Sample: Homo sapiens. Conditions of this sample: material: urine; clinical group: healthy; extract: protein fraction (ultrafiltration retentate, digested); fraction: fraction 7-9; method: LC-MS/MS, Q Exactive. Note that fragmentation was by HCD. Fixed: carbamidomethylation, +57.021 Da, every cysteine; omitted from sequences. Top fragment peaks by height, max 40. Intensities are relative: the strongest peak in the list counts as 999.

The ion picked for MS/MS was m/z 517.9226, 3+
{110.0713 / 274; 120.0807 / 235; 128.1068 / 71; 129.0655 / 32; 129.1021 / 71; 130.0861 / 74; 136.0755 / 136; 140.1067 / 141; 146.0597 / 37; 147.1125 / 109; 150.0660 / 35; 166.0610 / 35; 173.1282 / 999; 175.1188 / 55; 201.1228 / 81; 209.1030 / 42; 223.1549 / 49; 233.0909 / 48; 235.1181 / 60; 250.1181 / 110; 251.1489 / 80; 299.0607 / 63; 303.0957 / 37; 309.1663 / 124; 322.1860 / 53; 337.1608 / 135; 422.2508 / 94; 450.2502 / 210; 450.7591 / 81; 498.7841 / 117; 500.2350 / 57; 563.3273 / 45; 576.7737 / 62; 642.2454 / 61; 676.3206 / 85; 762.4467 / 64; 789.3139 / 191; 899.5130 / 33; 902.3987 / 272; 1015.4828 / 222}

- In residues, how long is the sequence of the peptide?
  The peptide has 13 residues.

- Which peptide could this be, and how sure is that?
  SIGAAHLIFCCFR
ID confidence: 0.99

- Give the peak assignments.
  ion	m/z
y1	175.1188
y2	322.1860
y4	642.2454
y5	789.3139
y6	902.3987
y7	1015.4828
y8(2+)	576.7737
y11(2+)	676.3206
b2	201.1228
a2	173.1282
int GA	129.0655
int AH	209.1030
int HL-CO	223.1549
int HL	251.1489
int GAAH	337.1608
immonium H	110.0713
immonium F	120.0807

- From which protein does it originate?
  Secreted Ly-6/uPAR-related protein 1 (SLURP1, P55000), residues 84 to 96.

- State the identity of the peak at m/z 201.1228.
  The identity of the m/z 201.1228 peak is b2: the first 2 residues (SI), charge 1+.

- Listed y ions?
  y1, y2, y4, y5, y6, y7, y8 and y11.

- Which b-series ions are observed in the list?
  b2.